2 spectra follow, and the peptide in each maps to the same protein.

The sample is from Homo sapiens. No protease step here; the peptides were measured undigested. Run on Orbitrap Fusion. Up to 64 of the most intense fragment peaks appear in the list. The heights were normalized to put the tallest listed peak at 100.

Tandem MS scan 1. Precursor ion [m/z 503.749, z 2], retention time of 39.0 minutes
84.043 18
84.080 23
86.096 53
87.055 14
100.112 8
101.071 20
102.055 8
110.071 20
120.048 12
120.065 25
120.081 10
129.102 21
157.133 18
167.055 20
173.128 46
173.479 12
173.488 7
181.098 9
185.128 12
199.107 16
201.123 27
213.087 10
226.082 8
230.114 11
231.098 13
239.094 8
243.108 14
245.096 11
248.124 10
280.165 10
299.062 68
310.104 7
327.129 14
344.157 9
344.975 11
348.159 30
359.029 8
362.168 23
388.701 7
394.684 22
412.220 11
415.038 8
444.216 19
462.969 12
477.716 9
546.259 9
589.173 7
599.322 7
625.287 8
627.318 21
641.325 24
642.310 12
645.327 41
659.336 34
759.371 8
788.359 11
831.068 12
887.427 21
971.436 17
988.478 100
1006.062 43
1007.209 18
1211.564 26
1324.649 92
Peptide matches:
1. SLM[Oxidation]PTVNQT - secure
Ions assigned:
| m/z | ion |
|---|---|
| 120.065 | y1+ |
| 248.124 | y2+ |
| 362.168 | y3+ |
| 659.336 | y6+ |
| 201.123 | b2+ |
| 348.159 | b3+ |
| 546.259 | b5+ |
| 645.327 | b6+ |
| 759.371 | b7+ |
| 887.427 | b8+ |
| 102.055 | y1-H2O+ |
| 230.114 | y2-H2O+ |
| 231.098 | y2-NH3+ |
| 344.157 | y3-H2O+ |
| 641.325 | y6-H2O+ |
| 642.310 | y6-NH3+ |
| 788.359 | y7-H2O+ |
| 627.318 | b6-H2O+ |
| 173.128 | a2+ |
| 412.220 | internal PTVN |
| 84.043 | Imm-Q-NH3 |
| 86.096 | Imm-L/I |
| 87.055 | Imm-N |
| 101.071 | Imm-Q |

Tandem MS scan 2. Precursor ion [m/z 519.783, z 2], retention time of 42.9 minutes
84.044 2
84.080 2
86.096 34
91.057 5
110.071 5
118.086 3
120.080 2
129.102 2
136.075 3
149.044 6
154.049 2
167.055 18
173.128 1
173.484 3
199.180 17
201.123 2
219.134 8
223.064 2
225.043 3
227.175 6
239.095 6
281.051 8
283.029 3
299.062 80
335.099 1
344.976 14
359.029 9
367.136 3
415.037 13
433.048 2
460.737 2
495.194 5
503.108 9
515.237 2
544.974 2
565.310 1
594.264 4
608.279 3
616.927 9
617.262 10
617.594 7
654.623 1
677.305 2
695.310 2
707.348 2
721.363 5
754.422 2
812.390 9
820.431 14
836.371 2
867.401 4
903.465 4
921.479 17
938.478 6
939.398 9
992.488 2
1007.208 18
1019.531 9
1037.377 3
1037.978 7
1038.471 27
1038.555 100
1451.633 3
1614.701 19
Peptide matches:
1. LIDNHQVTV - probable
Ions assigned:
| m/z | ion |
|---|---|
| 118.086 | y1+ |
| 219.134 | y2+ |
| 812.390 | y7+ |
| 227.175 | b2+ |
| 721.363 | b6+ |
| 820.431 | b7+ |
| 921.479 | b8+ |
| 201.123 | y2-H2O+ |
| 565.310 | y5-H2O+ |
| 903.465 | b8-H2O+ |
| 199.180 | a2+ |
| 1038.555 | parent+ |
| 367.136 | internal DNH |
| 495.194 | internal DNHQ |
| 84.044 | Imm-Q-NH3 |
| 86.096 | Imm-L/I |
| 110.071 | Imm-H |

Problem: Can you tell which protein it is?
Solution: ATP-dependent DNA/RNA helicase DHX36 (DHX36, Q9H2U1).

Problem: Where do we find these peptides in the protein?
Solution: LIDNHQVTV (219-227), SLMPTVNQT (526-534).

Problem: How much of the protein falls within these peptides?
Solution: Coverage by residue: 18 of 1008 (2%).